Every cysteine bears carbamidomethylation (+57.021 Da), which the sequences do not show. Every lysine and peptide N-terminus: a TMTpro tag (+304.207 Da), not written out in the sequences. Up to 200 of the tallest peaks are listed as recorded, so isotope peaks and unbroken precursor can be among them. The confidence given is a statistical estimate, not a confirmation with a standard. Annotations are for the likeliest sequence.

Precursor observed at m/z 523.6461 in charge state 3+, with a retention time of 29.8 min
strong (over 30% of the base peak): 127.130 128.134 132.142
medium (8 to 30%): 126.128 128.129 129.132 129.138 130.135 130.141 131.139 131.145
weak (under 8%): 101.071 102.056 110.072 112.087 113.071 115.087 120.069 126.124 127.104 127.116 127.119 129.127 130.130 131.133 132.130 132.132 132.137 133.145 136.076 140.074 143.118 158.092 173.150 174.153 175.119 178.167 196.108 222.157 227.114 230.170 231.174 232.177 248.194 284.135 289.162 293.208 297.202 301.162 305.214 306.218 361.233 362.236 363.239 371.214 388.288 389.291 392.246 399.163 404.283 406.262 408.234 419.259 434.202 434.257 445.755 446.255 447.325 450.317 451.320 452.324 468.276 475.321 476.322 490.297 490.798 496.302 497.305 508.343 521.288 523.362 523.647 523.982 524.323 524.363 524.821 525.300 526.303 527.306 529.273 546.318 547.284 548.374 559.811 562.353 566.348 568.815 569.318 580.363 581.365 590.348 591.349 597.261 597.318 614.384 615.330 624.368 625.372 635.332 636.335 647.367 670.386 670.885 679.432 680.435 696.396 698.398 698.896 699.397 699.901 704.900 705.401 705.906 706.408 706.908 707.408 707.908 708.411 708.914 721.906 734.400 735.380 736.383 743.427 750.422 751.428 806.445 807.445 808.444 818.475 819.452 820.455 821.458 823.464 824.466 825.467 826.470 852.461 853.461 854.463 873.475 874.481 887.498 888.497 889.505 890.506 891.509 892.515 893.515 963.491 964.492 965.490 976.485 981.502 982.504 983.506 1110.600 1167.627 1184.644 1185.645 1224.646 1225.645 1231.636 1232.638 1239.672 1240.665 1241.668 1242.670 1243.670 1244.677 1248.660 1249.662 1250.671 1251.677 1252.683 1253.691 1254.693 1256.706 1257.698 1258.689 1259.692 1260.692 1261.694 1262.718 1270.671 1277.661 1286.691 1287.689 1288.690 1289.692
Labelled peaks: 102.056 is immonium E | 112.087 is immonium R-NH3 | 126.124 is tag reporter | 126.128 is tag reporter | 127.119 is tag reporter | 127.130 is tag reporter | 128.129 is tag reporter | 128.134 is tag reporter | 129.127 is tag reporter | 129.132 is tag reporter | 129.138 is tag reporter | 130.130 is tag reporter | 130.135 is tag reporter | 130.141 is tag reporter | 131.133 is tag reporter | 131.139 is tag reporter | 131.145 is tag reporter | 132.137 is tag reporter | 132.142 is tag reporter | 133.145 is tag reporter | 305.214 is cleaved tag | 306.218 is cleaved tag 13C | 362.236 is b1 | 363.239 is b1 13C | 445.755 is b6++ | 446.255 is b6++ 13C | 447.325 is a2 | 451.320 is y1 | 452.324 is y1 13C | 475.321 is b2 | 476.322 is b2 13C | 490.297 is y6++ | 490.798 is y6++ 13C | 523.647 is p+++ | 523.982 is p+++ 13C | 559.811 is b8++ | 562.353 is a3 | 580.363 is y2 | 581.365 is y2 13C | 590.348 is b3 | 591.349 is b3 13C | 647.367 is b4 | 679.432 is y3 | 680.435 is y3 13C | 706.408 is a5 | 734.400 is b5 | 873.475 is b6-NH3 | 874.481 is b6-NH3 13C | 890.506 is b6 | 891.509 is b6 13C | 892.515 is b6 13C2 | 893.515 is b6 13C3
Peptide call: GIDGSRVEK, 0.99
Modifications: only the fixed ones | Monoisotopic mass: 1567.9179 Da | Precursor mass error: -0.9 ppm | Order not fixed by the main ion series: none

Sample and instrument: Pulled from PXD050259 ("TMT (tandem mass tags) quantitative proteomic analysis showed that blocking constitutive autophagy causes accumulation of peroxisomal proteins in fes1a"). Sample from Arabidopsis thaliana. Sample details: material: seedlings; medium: MS solid medium. The protease used was trypsin. Precursors were fragmented using HCD; instrument: Q Exactive HF.